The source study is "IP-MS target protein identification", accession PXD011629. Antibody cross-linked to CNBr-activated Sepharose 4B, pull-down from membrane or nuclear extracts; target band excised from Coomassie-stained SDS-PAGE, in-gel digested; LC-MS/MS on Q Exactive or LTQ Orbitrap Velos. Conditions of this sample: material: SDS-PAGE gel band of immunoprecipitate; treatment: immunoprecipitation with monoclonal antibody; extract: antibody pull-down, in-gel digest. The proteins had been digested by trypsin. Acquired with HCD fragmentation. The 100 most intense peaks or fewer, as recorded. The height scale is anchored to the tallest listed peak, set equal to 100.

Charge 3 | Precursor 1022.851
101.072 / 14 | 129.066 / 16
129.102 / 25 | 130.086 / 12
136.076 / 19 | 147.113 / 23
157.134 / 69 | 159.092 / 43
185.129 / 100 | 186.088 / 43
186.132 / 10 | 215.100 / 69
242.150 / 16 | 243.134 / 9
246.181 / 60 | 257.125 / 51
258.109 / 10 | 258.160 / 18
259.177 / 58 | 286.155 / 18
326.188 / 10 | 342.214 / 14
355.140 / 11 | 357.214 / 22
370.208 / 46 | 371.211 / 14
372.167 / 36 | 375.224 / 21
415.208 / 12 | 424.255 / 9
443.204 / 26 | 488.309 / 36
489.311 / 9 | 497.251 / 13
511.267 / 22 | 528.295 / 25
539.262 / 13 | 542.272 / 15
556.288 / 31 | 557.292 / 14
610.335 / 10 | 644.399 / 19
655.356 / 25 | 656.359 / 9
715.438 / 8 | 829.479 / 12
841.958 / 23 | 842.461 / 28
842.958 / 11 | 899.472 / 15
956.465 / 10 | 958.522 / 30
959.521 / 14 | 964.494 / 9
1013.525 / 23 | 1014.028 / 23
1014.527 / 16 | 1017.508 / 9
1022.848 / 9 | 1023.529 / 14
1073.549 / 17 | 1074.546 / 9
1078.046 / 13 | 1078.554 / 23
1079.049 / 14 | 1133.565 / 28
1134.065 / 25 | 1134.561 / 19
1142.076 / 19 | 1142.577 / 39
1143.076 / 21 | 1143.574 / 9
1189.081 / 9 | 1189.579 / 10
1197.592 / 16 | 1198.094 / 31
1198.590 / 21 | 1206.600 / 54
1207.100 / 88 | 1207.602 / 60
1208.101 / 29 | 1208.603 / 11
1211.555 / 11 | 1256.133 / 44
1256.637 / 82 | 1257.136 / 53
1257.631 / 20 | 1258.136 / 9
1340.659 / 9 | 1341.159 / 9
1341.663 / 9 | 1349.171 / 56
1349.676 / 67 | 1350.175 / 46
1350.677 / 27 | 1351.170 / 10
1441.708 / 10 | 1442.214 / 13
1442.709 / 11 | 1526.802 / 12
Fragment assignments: imm Q (101.072); internal-AG (129.066); y(1)-H2O (129.102); y(1)-NH3 (130.086); y(1) (147.113); a(2) (157.134); imm W (159.092); b(2) (185.129); internal-GQ (186.088); b(2) 13C (186.132); b(3) (242.150); internal-LE (243.134); y(2) (246.181); internal-AGQ (257.125); internal-EQ (258.109); internal-WV-CO (258.160); internal-WV (286.155); a(4) (342.214); y(3)-H2O (357.214); b(4) (370.208); b(4) 13C (371.211); internal-GQW (372.167); y(3) (375.224); internal-AGQW (443.204); y(4) (488.309); y(4) 13C (489.311); a(5) (528.295); b(5)-NH3 (539.262); b(5) (556.288); b(5) 13C (557.292); y(6) (644.399); b(6) (655.356); b(6) 13C (656.359); y(7) (715.438); y(8) (829.479); y(15)(2+) (841.958); y(15)(2+) 13C (842.461); y(15)(2+) 13C2 (842.958); y(16)(2+) (899.472); y(9) (958.522); y(9) 13C (959.521); y(18)(2+) (1013.525); y(18)(2+) 13C (1014.028); y(18)(2+) 13C2 (1014.527); parent(3+) (1022.848); y(10) (1073.549); y(10) 13C (1074.546); y(19)(2+) (1078.046); y(19)(2+) 13C (1078.554); y(19)(2+) 13C2 (1079.049); y(20)-NH3(2+) (1133.565); y(20)-NH3(2+) 13C (1134.065); y(20)-NH3(2+) 13C2 (1134.561); y(20)(2+) (1142.076); y(20)(2+) 13C (1142.577); y(20)(2+) 13C2 (1143.076); y(20)(2+) 13C3 (1143.574); y(21)-H2O(2+) (1197.592); y(21)-NH3(2+) (1198.094); y(21)-NH3(2+) 13C (1198.590); y(21)(2+) (1206.600); y(21)(2+) 13C (1207.100); y(21)(2+) 13C2 (1207.602); y(21)(2+) 13C3 (1208.101); y(22)(2+) (1256.133); y(22)(2+) 13C (1256.637); y(22)(2+) 13C2 (1257.136); y(22)(2+) 13C3 (1257.631); y(23)-NH3(2+) (1340.659); y(23)-NH3(2+) 13C (1341.159); y(23)-NH3(2+) 13C2 (1341.663); y(23)(2+) (1349.171); y(23)(2+) 13C (1349.676); y(23)(2+) 13C2 (1350.175); y(23)(2+) 13C3 (1350.677); y(25)(2+) (1441.708); y(25)(2+) 13C (1442.214); y(25)(2+) 13C2 (1442.709); y(14) (1526.802)
Peptide call: LAGQWVEQEVEDRPEVKDENAGVLEVK
Match confidence: 0.99
Modifications: none
Chemical formula: C133H212N36O47
Bonds covered: 20 of 26
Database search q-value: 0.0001
Neutral mass: 3065.531 Da
Residues the ladder does not order: L1-A2, V10-E11, P14-K17, G22-V23